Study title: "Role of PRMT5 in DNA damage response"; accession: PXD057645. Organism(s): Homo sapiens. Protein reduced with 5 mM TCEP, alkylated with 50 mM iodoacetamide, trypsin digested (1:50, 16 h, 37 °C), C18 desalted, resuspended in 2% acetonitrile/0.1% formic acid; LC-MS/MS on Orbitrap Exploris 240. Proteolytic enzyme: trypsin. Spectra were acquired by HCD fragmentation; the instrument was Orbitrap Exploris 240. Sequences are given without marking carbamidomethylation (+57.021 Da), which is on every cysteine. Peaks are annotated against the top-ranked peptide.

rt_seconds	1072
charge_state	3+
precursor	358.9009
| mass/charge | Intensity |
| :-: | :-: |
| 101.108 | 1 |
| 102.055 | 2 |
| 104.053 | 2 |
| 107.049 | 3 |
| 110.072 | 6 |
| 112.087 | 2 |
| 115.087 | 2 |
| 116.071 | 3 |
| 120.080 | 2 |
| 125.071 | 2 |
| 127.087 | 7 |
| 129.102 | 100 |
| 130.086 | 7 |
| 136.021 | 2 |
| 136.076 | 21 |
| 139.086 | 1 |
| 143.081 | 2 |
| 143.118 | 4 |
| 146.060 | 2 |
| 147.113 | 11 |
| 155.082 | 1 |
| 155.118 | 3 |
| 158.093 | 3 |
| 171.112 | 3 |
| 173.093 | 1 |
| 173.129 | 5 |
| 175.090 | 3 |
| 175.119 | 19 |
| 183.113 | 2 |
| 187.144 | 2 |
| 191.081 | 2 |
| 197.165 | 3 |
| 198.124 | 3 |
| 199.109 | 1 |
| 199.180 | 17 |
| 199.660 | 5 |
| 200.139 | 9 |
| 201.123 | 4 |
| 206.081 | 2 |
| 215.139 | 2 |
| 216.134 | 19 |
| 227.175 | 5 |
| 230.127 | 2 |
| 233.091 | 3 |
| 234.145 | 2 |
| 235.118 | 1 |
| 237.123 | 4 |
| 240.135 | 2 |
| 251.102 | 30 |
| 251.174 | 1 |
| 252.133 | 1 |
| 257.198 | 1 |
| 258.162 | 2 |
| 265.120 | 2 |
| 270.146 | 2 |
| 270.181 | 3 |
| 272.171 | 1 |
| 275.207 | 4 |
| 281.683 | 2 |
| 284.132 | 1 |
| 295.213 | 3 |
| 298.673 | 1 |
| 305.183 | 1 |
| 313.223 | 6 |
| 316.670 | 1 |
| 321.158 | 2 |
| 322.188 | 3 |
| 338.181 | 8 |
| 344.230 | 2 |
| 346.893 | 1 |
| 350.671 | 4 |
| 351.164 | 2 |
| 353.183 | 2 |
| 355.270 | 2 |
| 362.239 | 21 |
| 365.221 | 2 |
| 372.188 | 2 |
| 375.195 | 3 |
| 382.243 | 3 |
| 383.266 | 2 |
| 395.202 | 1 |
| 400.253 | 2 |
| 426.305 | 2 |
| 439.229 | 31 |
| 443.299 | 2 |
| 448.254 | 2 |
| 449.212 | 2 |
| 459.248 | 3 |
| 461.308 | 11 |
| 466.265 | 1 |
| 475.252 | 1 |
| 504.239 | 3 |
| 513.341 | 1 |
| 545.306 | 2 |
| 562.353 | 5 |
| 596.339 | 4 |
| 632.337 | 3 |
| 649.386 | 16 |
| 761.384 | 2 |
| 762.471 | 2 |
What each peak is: 129.102 is y1-H2O; 362.239 is y3; 649.386 is y6; 147.113 is y1; 461.308 is y4; 200.139 is b2; 130.086 is y1-NH3; 313.223 is b3; 562.353 is y5; 275.207 is y2; 295.213 is b3-H2O; 443.299 is y4-H2O; 762.471 is y7; 426.305 is b4; 183.113 is b2-NH3; 281.683 is y5++; 344.230 is y3-H2O; 257.198 is y2-H2O; 513.341 is b5; 101.108 is K immonium
Candidates:
1) AKLISTVSKK 99%
Chemical formula: C48H91N13O14
Theoretical neutral mass: 1073.6808 Da
Precursor error: +0.0 ppm
Bond coverage: 8 of 9
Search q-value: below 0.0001
Species: Homo sapiens
Precursor neutral mass: 1073.681 Da